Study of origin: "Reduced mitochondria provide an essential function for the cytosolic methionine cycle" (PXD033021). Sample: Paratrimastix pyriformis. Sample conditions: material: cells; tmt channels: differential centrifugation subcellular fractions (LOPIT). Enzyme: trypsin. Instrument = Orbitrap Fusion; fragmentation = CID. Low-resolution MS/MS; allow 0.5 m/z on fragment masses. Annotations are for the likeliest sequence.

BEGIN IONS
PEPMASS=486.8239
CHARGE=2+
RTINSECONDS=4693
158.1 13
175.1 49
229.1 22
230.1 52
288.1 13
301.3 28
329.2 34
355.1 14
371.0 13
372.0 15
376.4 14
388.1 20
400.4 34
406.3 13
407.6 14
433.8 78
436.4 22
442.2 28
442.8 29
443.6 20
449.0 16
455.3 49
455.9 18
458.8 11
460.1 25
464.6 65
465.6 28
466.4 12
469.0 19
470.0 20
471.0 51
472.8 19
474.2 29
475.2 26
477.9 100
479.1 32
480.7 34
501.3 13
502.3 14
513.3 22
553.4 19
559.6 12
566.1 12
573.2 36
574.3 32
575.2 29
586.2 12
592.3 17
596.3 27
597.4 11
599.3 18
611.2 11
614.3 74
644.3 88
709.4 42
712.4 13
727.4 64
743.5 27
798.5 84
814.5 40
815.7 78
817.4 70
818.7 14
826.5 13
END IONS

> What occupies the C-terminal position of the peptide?
Arginine, R.

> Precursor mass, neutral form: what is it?
It comes to 971.633 Da, via (m/z − 1.00728) × 2.

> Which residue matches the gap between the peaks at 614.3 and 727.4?
The interval measures 113.1 and matches leucine or isoleucine (L/I), residue mass 113.1.

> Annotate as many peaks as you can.
175.1: y(1) +R; 573.2: y(5); 644.3: y(6) +A; 329.2: b(1) +(+229.16)-V; 501.3: b(3) +AT; 614.3: b(4) +L; 727.4: b(5) +I; 798.5: b(6) +A; 229.1: y(2)-NH3; 596.3: b(4)-H2O; 477.9: precursor-H2O++; 597.4: b(4)-H2O isotope

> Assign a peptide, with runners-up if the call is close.
(+229.16)-VATLIAR (confident, 98%)

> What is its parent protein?
Nucleolar complex-associated protein 3 (PAPYR_877, A0ABQ8UT17), residues 179 to 185.